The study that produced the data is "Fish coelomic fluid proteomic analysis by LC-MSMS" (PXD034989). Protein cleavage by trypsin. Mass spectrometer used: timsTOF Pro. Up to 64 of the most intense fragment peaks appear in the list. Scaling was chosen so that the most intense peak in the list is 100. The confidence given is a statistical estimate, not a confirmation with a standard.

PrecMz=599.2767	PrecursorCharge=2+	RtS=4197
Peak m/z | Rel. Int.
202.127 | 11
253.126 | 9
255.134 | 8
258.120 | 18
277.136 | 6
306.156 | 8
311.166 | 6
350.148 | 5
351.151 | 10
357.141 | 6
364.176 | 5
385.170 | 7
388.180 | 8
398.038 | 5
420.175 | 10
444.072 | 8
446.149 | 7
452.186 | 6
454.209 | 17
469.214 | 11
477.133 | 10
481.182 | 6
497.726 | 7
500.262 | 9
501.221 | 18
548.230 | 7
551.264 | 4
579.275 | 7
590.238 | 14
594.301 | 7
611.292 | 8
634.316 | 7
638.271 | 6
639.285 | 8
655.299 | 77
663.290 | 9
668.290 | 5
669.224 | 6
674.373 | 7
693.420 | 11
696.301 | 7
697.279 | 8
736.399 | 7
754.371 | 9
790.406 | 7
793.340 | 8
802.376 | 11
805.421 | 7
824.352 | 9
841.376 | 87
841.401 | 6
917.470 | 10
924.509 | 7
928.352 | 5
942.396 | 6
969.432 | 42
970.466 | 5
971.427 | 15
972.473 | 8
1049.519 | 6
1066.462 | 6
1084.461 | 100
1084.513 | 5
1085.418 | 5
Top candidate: IDGAWWYMR (prob. 99%)
Chemical formula: C57H76N14O13S; Monoisotopic mass: 1196.5437 Da; Precursor mass error: -4.0 ppm; Share of listed intensity explained: 50%; Bonds covered: 6 of 8; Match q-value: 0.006; Observed mass: 1196.539 Da; Order not fixed by the main ion series: G3-A4, M8-R9
Fragment annotation: {"306.156": "y2", "469.214": "y3", "655.299": "y4", "841.376": "y5", "969.432": "y7", "1084.461": "y8", "452.186": "y3-NH3", "638.271": "y4-NH3", "824.352": "y5-NH3", "1066.462": "y8-H2O", "258.120": "internal AW", "350.148": "internal WY", "501.221": "internal GAWW"}